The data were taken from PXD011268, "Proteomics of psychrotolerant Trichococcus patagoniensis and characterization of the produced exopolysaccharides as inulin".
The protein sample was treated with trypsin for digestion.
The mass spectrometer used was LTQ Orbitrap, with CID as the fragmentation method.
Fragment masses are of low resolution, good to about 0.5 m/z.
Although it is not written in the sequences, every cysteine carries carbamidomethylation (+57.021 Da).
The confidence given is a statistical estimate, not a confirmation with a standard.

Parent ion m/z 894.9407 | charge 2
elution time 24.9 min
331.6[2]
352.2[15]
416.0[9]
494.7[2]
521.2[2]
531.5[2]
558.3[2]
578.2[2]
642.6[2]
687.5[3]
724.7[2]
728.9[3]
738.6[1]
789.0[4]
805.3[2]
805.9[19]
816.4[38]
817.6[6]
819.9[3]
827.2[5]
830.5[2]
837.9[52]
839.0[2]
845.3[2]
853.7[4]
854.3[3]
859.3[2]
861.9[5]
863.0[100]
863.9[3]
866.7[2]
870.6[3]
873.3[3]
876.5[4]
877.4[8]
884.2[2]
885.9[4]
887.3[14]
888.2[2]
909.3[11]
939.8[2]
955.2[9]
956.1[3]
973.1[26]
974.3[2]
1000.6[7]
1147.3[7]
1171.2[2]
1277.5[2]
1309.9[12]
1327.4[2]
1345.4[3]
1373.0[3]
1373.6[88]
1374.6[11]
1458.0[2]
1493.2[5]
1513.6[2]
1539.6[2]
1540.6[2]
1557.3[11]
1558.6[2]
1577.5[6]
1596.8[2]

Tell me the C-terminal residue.
Residue: arginine (R).

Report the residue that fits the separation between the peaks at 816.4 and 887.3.
Observed difference: 70.9. Matching residue: alanine (A). Residue mass: 71.0.

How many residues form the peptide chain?
Residues: 18.

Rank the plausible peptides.
GGPGM(+15.99)PEM(+15.99)LAPTSSIVGR [confident, 99%]

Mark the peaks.
* 416.0 = b5
* 789.0 = b8
* 816.4 = y8
* 817.6 = y8 13C
* 837.9 = y16(2+)
* 884.2 = b9-18
* 885.9 = precursor-18(2+)
* 887.3 = y9
* 888.2 = y9 13C
* 955.2 = b10-18
* 956.1 = b10-18 13C
* 973.1 = b10
* 974.3 = b10 13C
* 1000.6 = y10
* 1147.3 = y11
* 1171.2 = b12
* 1327.4 = b14-18
* 1345.4 = b14
* 1373.6 = y13
* 1374.6 = y13 13C
* 1577.5 = y15

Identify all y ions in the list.
y8, y9, y10, y11, y13, y15 and y16.

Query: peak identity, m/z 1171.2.
The peak at m/z 1171.2 is assigned to b12, which represents the first 12 residues (GGPGMPEMLAPT), charge 1+.